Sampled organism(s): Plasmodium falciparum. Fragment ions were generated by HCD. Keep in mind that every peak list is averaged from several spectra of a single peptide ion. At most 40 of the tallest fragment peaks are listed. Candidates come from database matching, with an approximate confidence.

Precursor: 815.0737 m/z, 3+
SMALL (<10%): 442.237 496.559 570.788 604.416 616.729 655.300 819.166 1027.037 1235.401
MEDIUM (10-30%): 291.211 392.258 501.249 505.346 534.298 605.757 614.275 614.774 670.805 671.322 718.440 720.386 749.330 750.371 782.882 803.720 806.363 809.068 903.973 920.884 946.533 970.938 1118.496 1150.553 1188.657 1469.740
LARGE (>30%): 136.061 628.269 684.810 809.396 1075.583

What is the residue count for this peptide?
The peptide is 18 residues long.

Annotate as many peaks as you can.
* 291.211 = y1 +K(+144.10)
* 392.258 = y2 +T
* 505.346 = y3 +L
* 604.416 = y4 +V
* 718.440 = y5 +N
* 946.533 = y7 +NN
* 1075.583 = y8 +E
* 1188.657 = y9 +L
* 720.386 = y11²⁺ +NH
* 501.249 = b3 +(+144.10)-NQN
* 1118.496 = b8
* 628.269 = b9²⁺ +H
* 684.810 = b10²⁺ +L
* 749.330 = b11²⁺ +E
* 806.363 = b12²⁺ +N
* 809.068 = prec-H2O³⁺
* 809.396 = prec-NH3³⁺

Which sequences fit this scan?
{"(+144.10)-NQNHHNDNHLENNNVLTK(+144.10)": "99%"}

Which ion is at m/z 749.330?
m/z 749.330, ion b11²⁺, the first 11 residues (NQNHHNDNHLE), charge 2+.